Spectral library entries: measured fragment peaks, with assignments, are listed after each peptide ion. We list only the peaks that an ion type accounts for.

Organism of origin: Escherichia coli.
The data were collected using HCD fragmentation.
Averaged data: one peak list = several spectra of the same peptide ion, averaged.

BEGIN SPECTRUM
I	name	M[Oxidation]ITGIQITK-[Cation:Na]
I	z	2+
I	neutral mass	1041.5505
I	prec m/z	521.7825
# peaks
197.1293, 19% b2-CH4SO
233.1322, 72% a2
261.1276, 17% b2
270.1432, 9% y2
489.7845, 29% precursor-CH4SO^2
681.3918, 25% y6
764.4282, 11% y7-H2O
782.4399, 100% y7
895.5272, 9% y8
END SPECTRUM
Probability correct: 0.99